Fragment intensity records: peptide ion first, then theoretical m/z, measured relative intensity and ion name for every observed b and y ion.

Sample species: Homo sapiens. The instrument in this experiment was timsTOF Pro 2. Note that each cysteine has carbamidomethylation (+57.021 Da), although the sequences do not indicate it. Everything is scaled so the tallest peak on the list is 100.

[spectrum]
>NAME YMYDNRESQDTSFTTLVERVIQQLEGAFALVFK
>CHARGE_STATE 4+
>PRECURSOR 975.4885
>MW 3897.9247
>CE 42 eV
# m/z|Relative|Annotation
852.498|100|y8
491.274|81|y9++
1081.123|79|y19++
1030.599|78|y18++
1131.646|72|y20++
702.280|67|b11++
1275.103|66|b21++
1169.026|64|b19++
924.523|60|y16++
819.330|54|b13++
976.920|54|b16++
972.388|53|b7
781.951|51|y14++
860.001|51|y15++
974.057|50|y17++
920.378|48|b15++
843.345|44|b6
981.540|41|y9
393.250|40|y3
1403.161|38|b23++
573.201|37|b4
724.439|35|y6
577.371|27|y5
1350.742|27|y12
795.476|27|y7
1222.683|26|y11
1094.625|25|y10
1562.894|24|y14
1339.132|15|b22++
1218.560|14|b20++

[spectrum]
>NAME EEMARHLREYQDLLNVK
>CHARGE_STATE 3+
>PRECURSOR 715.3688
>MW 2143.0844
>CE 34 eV
# m/z|Relative|Annotation
779.857|100|b12++
246.181|86|y2
1023.515|78|b8
586.392|68|y5
836.399|68|b13++
1121.584|53|y9
617.271|50|b5
949.963|47|b15++
892.941|44|b14++
764.418|39|y12++
1008.028|21|y16++

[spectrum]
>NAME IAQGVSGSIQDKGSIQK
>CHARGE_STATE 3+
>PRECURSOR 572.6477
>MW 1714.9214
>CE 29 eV
# m/z|Relative|Annotation
702.378|100|y14++
580.817|90|y11++
508.790|86|y9++
624.333|79|y12++
766.407|76|y15++
801.926|74|y16++
775.431|68|y7
903.489|56|y8
313.187|54|b3
1247.659|46|y12
660.404|44|y6
469.277|34|b5

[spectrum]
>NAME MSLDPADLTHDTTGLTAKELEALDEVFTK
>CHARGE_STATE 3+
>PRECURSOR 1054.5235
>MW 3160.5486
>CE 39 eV
# m/z|Relative|Annotation
983.523|100|y18++
494.297|98|y4
738.367|82|y6
1051.531|81|y9
1270.115|76|b24++
851.451|73|y7
623.340|61|y5
1472.245|57|y27++
447.191|55|b4
1160.089|36|y21++

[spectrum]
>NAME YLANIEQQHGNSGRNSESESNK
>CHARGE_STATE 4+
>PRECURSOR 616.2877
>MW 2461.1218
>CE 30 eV
# m/z|Relative|Annotation
1000.954|100|y18++
944.412|80|y17++
683.303|50|y13++
751.833|48|y14++
348.188|37|y3
879.891|34|y16++
577.783|34|b10++
815.862|31|y15++
597.771|31|y11++
477.230|30|y4
1057.976|28|y19++
564.262|26|y5
1093.495|24|y20++
348.192|23|b3
277.155|17|b2
462.235|14|b4
780.337|13|y7
1502.658|10|y14
706.831|10|b13++
1057.978|8|b19++

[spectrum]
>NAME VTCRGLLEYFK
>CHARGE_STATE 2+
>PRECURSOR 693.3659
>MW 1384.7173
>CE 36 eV
# m/z|Relative|Annotation
800.445|100|b7
929.487|79|b8
1092.551|73|b9
517.255|59|b4
586.287|58|y4
574.277|57|b5
1239.619|46|b10
457.245|45|y3
1185.609|42|y9
869.477|35|y7
699.371|20|y5

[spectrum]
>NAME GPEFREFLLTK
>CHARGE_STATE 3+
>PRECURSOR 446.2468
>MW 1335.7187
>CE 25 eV
# m/z|Relative|Annotation
527.308|100|y8++
591.830|86|y9++
640.356|79|y10++
906.541|77|y7
595.814|73|b10++
716.336|55|b6
474.329|50|y4
621.397|42|y5

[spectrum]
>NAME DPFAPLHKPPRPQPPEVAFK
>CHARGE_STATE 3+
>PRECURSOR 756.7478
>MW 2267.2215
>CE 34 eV
# m/z|Relative|Annotation
919.525|100|y16++
431.193|38|b4
360.155|25|b3
814.457|24|y14++
955.044|22|y17++
294.181|20|y2
213.087|19|b2
528.245|15|b5
870.999|11|y15++
641.329|9|b6
677.375|8|b12++

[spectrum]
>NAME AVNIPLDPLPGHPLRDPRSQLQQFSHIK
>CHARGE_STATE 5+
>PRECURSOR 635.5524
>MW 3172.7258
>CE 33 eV
# m/z|Relative|Annotation
734.905|100|y12++
285.156|84|b3
631.356|77|y5
1121.104|65|y19++
398.240|55|b4
495.293|51|b5
1468.802|49|y12
933.540|48|b9
820.456|40|b8
901.999|33|b17++
723.404|19|b7
484.288|12|y4

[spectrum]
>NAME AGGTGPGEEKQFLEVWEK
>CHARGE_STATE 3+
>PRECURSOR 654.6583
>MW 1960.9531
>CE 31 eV
# m/z|Relative|Annotation
809.909|100|y13++
539.782|75|y8++
888.944|68|y15++
838.420|46|y14++
945.965|45|y17++
462.235|42|y3
917.455|41|y16++
690.346|38|y5
761.383|36|y12++
803.430|36|y6
561.303|27|y4
884.411|23|b10
1500.733|16|b15
1078.557|15|y8
950.498|13|y7

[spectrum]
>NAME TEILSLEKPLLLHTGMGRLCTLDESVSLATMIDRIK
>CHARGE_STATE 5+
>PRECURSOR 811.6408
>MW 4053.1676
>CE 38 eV
# m/z|Relative|Annotation
438.752|100|y7++
786.424|95|b7
344.182|91|b3
474.271|77|y8++
789.414|76|y14++
947.534|75|y8
531.325|72|y4
775.449|72|y6
644.409|69|y5
544.298|67|b5
731.900|67|y13++
896.480|65|y16++
1111.088|59|y19++
574.329|58|y10++
657.382|58|b6
416.298|53|y3
231.098|53|b2
794.969|53|b14++
1147.650|52|y10
1132.119|51|b20++
1060.618|50|y9
1033.037|48|y18++
1284.153|48|y23++
457.266|40|b4
876.497|39|y7
322.708|23|y5++
667.379|6|y12++
914.519|5|b8
1350.824|5|b12